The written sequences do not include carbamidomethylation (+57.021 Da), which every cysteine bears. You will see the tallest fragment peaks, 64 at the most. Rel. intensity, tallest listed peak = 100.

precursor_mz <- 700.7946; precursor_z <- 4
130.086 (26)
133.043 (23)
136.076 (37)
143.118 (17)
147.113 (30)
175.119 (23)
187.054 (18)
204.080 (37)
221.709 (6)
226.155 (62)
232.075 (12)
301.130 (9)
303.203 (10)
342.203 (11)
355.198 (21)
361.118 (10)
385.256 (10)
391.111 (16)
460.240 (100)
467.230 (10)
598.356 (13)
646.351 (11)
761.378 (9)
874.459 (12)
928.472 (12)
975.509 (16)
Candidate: CAEESCFM[Oxidation]HQADDEVTLDDRLDK [90%]
Modifications: oxidation on M8
Calculated mass: 2799.1422 Da
Precursor error: +2.5 ppm
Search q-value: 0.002
Protein: Complement C3 (C3, F7BTW7)
Position in protein: 1512-1534
Taxon: Equus caballus
Neutral mass: 2799.149 Da
Residues whose order the peaks leave open: C1-A2, E4-V15, D19-D22
Fragment ions: 130.086 -> y(1)-17, 133.043 -> a(1), 147.113 -> y(1), 204.080 -> a(2), 232.075 -> b(2), 361.118 -> b(3), 646.351 -> y(5), 761.378 -> y(6), 874.459 -> y(7), 975.509 -> y(8)

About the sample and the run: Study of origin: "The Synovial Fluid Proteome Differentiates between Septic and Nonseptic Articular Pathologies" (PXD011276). Organism of origin: Equus caballus. The sample: material: synovial fluid; health: healthy; collection: post mortem, abattoir; extract: ProteoMiner low-abundance protein enrichment, on-bead tryptic digest. Proteins were cut into peptides with trypsin. MS instrument: Q Exactive.